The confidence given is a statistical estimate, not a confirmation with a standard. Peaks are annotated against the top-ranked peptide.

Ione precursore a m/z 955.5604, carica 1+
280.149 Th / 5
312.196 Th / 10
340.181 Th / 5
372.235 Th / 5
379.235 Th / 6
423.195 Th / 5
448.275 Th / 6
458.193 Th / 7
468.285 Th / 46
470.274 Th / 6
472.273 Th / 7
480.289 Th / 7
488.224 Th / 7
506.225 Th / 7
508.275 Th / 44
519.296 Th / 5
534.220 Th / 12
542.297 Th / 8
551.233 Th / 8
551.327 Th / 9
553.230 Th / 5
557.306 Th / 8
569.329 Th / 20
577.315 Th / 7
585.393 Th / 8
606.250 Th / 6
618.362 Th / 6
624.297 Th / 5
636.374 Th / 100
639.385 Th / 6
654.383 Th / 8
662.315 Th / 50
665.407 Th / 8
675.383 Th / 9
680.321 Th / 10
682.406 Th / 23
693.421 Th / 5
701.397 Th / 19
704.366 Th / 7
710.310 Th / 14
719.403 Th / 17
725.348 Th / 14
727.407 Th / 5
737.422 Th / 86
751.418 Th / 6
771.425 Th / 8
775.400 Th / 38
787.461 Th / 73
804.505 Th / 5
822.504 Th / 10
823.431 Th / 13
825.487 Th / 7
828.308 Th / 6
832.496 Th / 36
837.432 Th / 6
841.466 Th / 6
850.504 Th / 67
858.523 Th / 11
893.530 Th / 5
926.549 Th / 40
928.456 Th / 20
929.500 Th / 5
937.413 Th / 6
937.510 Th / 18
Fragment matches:
- b4, 379.235
- y4, 448.275
- int. PIEK, 468.285
- int. IEKT, 472.273
- a5, 480.289
- b5, 508.275
- int. PIEKT, 569.329
- y5, 577.315
- b6-H2O, 618.362
- b6, 636.374
- int. PIEKTI, 682.406
- b7-H2O, 719.403
- b7, 737.422
- y7, 787.461
- a8, 822.504
- b8-H2O, 832.496
- y8-NH3, 841.466
- b8, 850.504
Sequences that fit:
- PAPIEKTIS (confident)
Mods: none
Calculated monoisotopic mass: 954.5386 Da
Share of listed intensity explained: 54%
Bond coverage: 6 of 8
Neutral mass: 954.553 Da
Stretches of unproven order: P1-A2, P3-I4

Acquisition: The sample material stems from Homo sapiens. Islets lysed by bead beating in IGEPAL buffer; HLA-I complexes immunoprecipitated with W6/32 beads, peptides acid-eluted, 5 kDa filtered, C18 cleaned; nanoElute Aurora C18 60 min gradient on timsTOF SCP, DDA-PASEF. Sample conditions: material: pancreatic islets; clinical group: non-diabetic donor; treatment: none (untreated); extract: HLA class I-bound peptides (W6/32 immunoprecipitation). The spectra come from peptides that were not subjected to protease digestion. The instrument in this experiment was timsTOF SCP.